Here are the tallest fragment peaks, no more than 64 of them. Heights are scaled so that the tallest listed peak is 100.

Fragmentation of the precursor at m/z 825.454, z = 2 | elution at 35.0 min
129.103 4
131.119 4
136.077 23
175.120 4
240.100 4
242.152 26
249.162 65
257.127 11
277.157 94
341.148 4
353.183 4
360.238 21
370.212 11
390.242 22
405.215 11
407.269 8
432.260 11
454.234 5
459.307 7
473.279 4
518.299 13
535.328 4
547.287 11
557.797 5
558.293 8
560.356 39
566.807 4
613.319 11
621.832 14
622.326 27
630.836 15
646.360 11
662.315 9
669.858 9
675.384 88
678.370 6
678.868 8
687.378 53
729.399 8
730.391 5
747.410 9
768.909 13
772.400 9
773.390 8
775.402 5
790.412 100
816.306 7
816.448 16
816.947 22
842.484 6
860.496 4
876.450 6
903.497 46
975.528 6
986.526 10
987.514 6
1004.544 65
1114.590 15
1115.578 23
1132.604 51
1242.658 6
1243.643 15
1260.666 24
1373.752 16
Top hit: LYLQQTLN[Deamidated]DTVGRK (99%)
Calculated monoisotopic mass: 1648.8784 Da
Explained intensity: 90%
Cleavages seen: 11 of 13
Protein match: Hypoxia-inducible factor 1-alpha inhibitor (HIF1AN, Q9NWT6)
Peak identities:
  129.103 y_1-H2O
  136.077 immonium Y
  242.152 internal LQ
  249.162 a_2
  257.127 internal QQ
  277.157 b_2
  360.238 y_3
  370.212 internal LQQ
  390.242 b_3
  405.215 internal YLQ
  459.307 y_4
  518.299 b_4
  557.797 y_10-H2O++
  558.293 y_10-NH3++
  560.356 y_5
  566.807 y_10++
  621.832 y_11-H2O++
  622.326 y_11-NH3++
  630.836 y_11++
  646.360 b_5
  675.384 y_6
  678.370 y_12-H2O++
  678.868 y_12-NH3++
  687.378 y_12++
  729.399 b_6-H2O
  747.410 b_6
  768.909 y_13++
  772.400 y_7-H2O
  773.390 y_7-NH3
  790.412 y_7
  816.448 prec-H2O++
  816.947 prec-NH3++
  842.484 b_7-H2O
  860.496 b_7
  903.497 y_8
  975.528 b_8
  986.526 y_9-H2O
  987.514 y_9-NH3
  1004.544 y_9
  1114.590 y_10-H2O
  1115.578 y_10-NH3
  1132.604 y_10
  1242.658 y_11-H2O
  1243.643 y_11-NH3
  1260.666 y_11
  1373.752 y_12

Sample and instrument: Taxonomy: Homo sapiens. Cleaved with trypsin. Fragmentation = HCD.